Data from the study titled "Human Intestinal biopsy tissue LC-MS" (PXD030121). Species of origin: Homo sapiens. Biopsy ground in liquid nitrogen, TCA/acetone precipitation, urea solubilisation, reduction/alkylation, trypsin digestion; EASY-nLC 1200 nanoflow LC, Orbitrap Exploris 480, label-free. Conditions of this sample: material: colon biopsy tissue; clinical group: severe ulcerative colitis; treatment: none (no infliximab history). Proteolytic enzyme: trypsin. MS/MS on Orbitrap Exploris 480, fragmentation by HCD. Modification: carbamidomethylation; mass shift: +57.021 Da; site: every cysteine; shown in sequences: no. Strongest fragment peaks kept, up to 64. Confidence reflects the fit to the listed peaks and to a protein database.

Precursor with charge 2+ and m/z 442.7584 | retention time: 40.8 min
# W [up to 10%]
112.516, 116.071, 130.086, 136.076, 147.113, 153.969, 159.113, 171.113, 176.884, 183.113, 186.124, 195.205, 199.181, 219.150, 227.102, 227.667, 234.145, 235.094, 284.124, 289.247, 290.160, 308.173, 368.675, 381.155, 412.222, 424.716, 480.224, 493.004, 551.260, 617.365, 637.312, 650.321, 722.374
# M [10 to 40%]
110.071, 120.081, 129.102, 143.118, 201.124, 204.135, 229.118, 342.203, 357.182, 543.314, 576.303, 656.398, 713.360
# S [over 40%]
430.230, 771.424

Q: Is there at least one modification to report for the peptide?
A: Negative.

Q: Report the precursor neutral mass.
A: It comes to 883.502 Da, via (m/z − 1.00728) × 2.

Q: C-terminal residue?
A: K = lysine.

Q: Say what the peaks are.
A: y1-H2O = 129.102 | y1-NH3 = 130.086 | y1 = 147.113 | y2-H2O = 186.124 | a2 = 201.124 | y2 = 204.135 | int PE = 227.102 | b2 = 229.118 | int PEG = 284.124 | b3 = 342.203 | y4-H2O = 412.222 | y4 = 430.230 | y5 = 543.314 | y6 = 656.398 | y7 = 771.424

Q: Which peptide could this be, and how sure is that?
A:
  IDLLPEGK 99%